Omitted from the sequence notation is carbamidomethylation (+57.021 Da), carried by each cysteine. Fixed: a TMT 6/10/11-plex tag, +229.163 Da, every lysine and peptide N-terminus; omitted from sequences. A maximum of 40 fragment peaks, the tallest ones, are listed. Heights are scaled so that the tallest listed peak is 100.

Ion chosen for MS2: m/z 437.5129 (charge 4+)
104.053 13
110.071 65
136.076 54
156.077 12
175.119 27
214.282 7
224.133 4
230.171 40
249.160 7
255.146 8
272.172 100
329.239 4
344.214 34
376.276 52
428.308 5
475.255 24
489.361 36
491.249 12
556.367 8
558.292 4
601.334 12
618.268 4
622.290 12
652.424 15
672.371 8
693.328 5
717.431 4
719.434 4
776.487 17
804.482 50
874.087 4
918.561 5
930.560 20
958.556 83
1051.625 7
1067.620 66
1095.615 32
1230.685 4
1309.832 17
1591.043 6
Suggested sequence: CGKPGHYIK - firm, 99%
Modified residues: only the fixed ones; Chemical formula: C71[13C]12H134N17[15N]3O18S; Monoisotopic mass: 1746.0219 Da; Share of listed intensity explained: 59%; Protein match: E3 ubiquitin-protein ligase RBBP6 (RBBP6, Q7Z6E9); Neutral mass: 1746.022 Da
Labelled peaks:
ion	m/z
y1	376.28
y2	489.36
y3	652.42
b3	804.48
b5	958.56
b6	1095.62
a3	776.49
a5	930.56
a6	1067.62
immonium H	110.07
immonium Y	136.08
whole tag	230.17

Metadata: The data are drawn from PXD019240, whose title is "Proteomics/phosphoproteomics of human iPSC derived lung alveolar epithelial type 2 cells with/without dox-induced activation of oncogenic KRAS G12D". Sample organism: Homo sapiens. Sample conditions: strain: iPSC line with NKX2-1 GFP and SFTPC tdTomato reporters; material: iPSC-derived alveolar epithelial type 2 cells; genotype: doxycycline-inducible KRAS G12D in AAVS1; extract: whole proteome; tmt mix: doxycycline vs vehicle. Proteolysis was carried out with trypsin. Tandem mass spectra were obtained on Q Exactive HF-X. Fragments with a clear isotope pattern were recalculated as singly charged ions.